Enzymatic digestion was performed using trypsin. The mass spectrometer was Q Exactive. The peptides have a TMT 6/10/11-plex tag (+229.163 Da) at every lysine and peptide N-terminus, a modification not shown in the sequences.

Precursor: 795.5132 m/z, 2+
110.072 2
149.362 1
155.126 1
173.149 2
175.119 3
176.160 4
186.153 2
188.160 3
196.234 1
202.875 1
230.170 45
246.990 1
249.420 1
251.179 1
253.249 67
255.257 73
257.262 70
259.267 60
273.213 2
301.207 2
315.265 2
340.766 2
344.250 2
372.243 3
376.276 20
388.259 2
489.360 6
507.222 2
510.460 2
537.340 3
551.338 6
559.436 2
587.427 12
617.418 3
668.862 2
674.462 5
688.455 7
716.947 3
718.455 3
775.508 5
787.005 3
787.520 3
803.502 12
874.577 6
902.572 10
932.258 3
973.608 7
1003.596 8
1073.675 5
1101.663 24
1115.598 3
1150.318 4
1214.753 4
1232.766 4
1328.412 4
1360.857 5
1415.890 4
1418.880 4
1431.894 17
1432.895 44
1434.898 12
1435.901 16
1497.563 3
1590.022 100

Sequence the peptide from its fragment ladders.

Taking the precursor at m/z 795.5132 with its charge of 2+, we get a neutral mass of 1589.012 Da.

The y ladder begins at 19.018 (water plus a proton) and is read from the C-terminus:
y1 376.276: +357.258 = K(+229.16)
y2 489.360: +113.084 = L/I
y3 617.418: +128.058 = Q
y4 688.455: +71.037 = A
y5 787.520: +99.065 = V
y7 1003.596: +216.076 = a gap that could be C + L/I, or D + T, or E + S
Between the last y ion and the whole peptide (MH+): 586.42 = K(+229.16) with the terminal +229.16

b ions in order from the N-terminus, measured from a proton (1.007):
b1 587.427: +586.420 = K(+229.16) with the terminal +229.16
b2 674.462: +87.035 = S
b3 803.502: +129.040 = E
b4 902.572: +99.070 = V
b5 973.608: +71.036 = A
b6 1101.663: +128.055 = Q
b7 1214.753: +113.090 = L/I
How far from the last b ion to MH+ minus water? 357.26 = K(+229.16)

Sequence matched: KSEVAQIK (theoretical mass 1589.012 Da). These steps cannot tell L from I.

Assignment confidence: 99%
What each peak is:
  376.276 y1
  489.360 y2
  617.418 y3
  688.455 y4
  787.520 y5
  1003.596 y7
  587.427 b1
  674.462 b2
  803.502 b3
  902.572 b4
  973.608 b5
  1101.663 b6
  551.338 b6++
  1214.753 b7
  559.436 a1
  775.508 a3
  874.577 a4
  1073.675 a6
  787.005 precursor-NH3++
  1590.022 precursor
  230.170 whole tag